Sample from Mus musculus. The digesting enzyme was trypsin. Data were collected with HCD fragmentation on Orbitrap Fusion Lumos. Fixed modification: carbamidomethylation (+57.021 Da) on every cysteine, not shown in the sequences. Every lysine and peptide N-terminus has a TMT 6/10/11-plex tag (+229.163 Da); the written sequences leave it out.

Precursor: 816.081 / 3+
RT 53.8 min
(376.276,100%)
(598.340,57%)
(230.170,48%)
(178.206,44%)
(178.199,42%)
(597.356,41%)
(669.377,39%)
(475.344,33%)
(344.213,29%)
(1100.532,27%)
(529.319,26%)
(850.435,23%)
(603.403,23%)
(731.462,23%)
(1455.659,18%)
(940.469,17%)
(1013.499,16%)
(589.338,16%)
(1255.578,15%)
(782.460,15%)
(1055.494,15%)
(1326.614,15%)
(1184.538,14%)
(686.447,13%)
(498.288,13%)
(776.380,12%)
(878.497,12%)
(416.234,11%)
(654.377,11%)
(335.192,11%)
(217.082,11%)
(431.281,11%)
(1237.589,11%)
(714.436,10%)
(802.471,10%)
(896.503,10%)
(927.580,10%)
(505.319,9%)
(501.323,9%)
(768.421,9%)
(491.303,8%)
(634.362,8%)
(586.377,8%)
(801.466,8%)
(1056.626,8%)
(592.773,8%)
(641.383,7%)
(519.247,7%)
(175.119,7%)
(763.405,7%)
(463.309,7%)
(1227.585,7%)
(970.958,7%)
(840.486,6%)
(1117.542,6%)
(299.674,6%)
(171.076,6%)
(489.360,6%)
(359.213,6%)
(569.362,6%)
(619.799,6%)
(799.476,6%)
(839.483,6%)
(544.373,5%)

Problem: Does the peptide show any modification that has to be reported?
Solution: Yes, the peptide has oxidation on M15.

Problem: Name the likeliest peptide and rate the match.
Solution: NPGVGNGDDEAAELM[+15.9949]QQVK
ID confidence: very high

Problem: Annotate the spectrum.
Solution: 376.276 (y1) | 475.344 (y2) | 603.403 (y3) | 731.462 (y4) | 878.497 (y5) | 344.213 (b1) | 498.288 (b3) | 597.356 (b4) | 654.377 (b5) | 768.421 (b6) | 940.469 (b8) | 1055.494 (b9) | 1184.538 (b10) | 1255.578 (b11) | 1326.614 (b12) | 1455.659 (b13) | 586.377 (y3-NH3) | 714.436 (y4-NH3) | 927.580 (y6-CH4SO) | 1056.626 (y7-CH4SO) | 569.362 (a4) | 1227.585 (a11) | 230.170 (cleaved tag)

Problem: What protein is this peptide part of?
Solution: Microtubule-associated protein RP/EB family member 1 (Mapre1, Q61166), residues 183 to 201.

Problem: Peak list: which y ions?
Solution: y1, y2, y3, y4 and y5.

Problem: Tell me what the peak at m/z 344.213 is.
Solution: mz=344.213; ion=b1; description=the first residue (N), charge 1+

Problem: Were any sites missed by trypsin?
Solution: No, none.